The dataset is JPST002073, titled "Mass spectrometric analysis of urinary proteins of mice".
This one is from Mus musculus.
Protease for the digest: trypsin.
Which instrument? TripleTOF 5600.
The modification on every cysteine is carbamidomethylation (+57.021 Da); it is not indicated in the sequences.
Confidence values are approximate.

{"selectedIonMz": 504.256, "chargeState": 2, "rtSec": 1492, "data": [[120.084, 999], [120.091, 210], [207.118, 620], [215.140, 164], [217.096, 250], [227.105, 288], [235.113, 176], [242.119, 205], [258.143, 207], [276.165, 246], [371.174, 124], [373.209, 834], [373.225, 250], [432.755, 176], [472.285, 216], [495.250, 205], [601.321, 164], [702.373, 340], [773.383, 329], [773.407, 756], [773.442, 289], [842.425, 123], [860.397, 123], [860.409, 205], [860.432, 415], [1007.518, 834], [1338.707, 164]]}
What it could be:
  FSATEVPEK (99%)
Modified residues: none; Matched intensity: 54%; Bond coverage: 6 of 8; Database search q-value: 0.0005; From protein: Complement component C9 (C9, P06683); Position in protein: 239-247; Neutral mass: 1006.497 Da
Annotated peaks: 120.084 [Imm-F]; 217.096 [b2-18]; 227.105 [int. PE]; 258.143 [y2-18]; 373.209 [y3]; 472.285 [y4]; 495.250 [p-18(2+)]; 601.321 [y5]; 702.373 [y6]; 773.407 [y7]; 842.425 [y8-18]; 860.432 [y8]